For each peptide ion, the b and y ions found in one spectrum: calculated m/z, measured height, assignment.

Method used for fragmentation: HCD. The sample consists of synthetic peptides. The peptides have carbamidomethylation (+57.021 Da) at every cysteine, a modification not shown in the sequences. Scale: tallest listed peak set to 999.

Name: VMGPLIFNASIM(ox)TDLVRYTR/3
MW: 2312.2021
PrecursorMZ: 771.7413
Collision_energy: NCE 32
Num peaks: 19
175.1190 60 y1
231.1162 90 b2
288.1376 60 b3
404.2454 70 y6++
439.2299 20 y3
498.2745 50 b5
512.2827 70 y8++
611.3585 40 b6
642.3425 50 y10++
685.8585 120 y11++
721.3770 160 y12++
778.3985 330 y13++
807.4835 90 y6
851.9327 999 y14++
908.4747 370 y15++
965.0168 80 y16++
1013.5432 70 y17++
1042.0538 410 y18++
1107.5741 20 y19++

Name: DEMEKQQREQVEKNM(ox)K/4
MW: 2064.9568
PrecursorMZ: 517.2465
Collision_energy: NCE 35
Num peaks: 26
147.1128 170 y1
245.0768 935 b2
268.6467 64 y4++
294.1482 64 y2
333.1680 21 y5++
376.1173 64 b3
408.1911 128 y3
434.8629 42 b10+++
446.7315 42 y7++
478.5770 85 y11+++
505.1599 21 b4
521.2753 340 y12+++
536.2861 128 y4
564.2896 340 y13+++
587.7615 21 b9++
589.3033 64 y9++
607.9697 999 y14+++
650.9839 64 y15+++
651.7908 85 b10++
653.3326 64 y10++
665.3287 64 y5
701.3250 21 b11++
717.3619 128 y11++
765.8463 21 b12++
781.4094 85 y12++
845.9307 42 y13++

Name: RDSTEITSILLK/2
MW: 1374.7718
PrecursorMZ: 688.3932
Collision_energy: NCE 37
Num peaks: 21
147.1128 839 y1
260.1969 659 y2
272.1353 90 b2
351.6745 140 b6++
359.1674 20 b3
373.2809 240 y3
402.1983 150 b7++
445.7143 20 b8++
460.2150 30 b4
486.3650 40 y4
558.7984 10 b10++
573.3970 30 y5
589.2576 709 b5
674.4447 20 y6
702.3417 310 b6
787.5287 10 y7
803.3893 160 b7
890.4214 989 b8
1003.5055 999 b9
1116.5895 689 b10
1229.6736 140 b11

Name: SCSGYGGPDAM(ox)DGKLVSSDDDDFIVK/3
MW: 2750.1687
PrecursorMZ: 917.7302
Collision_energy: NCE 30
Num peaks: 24
147.1128 228 y1
246.1812 428 y2
248.0699 999 b2
335.1020 143 b3
359.2653 114 y3
392.1234 143 b4
506.3337 257 y4
555.1868 57 b5
621.3607 171 y5
736.3876 57 y6
851.4146 171 y7
900.4220 171 y16++
935.9406 86 y17++
966.4415 57 y8
1041.9805 143 y19++
1053.4735 200 y9
1070.4912 114 y20++
1099.0020 285 y21++
1140.5055 714 y10
1180.5336 57 y22++
1209.0443 57 y23++
1239.5740 285 y11
1252.5603 143 y24++
1352.6580 114 y12

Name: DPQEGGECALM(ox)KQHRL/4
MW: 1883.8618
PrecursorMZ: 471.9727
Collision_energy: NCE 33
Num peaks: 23
132.1019 909 y1
213.0870 250 b2
288.2030 190 y2
314.5165 50 y7+++
338.1955 40 y8+++
341.1456 160 b3
341.2114 130 y5++
391.5391 210 y9+++
414.7291 470 y6++
425.2619 320 y3
470.1881 230 b4
471.2711 999 y7++
506.7897 979 y8++
527.2096 130 b5
553.3205 280 y4
584.2311 340 b6
586.8050 759 y9++
651.3263 110 y10++
679.8370 80 y11++
681.4155 180 y5
708.3477 100 y12++
713.2737 130 b7
828.4509 80 y6

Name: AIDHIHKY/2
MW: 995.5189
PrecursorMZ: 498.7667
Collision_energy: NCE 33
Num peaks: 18
182.0812 420 y1
185.1284 490 b2
300.1554 130 b3
310.1761 949 y2
344.1823 50 b6++
349.1927 400 y5++
406.7061 579 y6++
408.2298 999 b7++
437.2143 749 b4
447.2350 989 y3
463.2481 370 y7++
550.2984 659 b5
560.3191 290 y4
687.3573 430 b6
697.3780 400 y5
812.4050 989 y6
815.4523 90 b7
925.4890 30 y7

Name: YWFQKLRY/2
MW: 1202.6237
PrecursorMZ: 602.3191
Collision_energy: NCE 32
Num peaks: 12
182.0812 100 y1
338.1823 50 y2
350.1499 270 b2
427.7478 110 y6++
451.2664 110 y3
497.2183 20 b3
511.7822 60 b7++
520.7874 310 y7++
579.3613 190 y4
707.4199 320 y5
854.4883 999 y6
1040.5676 100 y7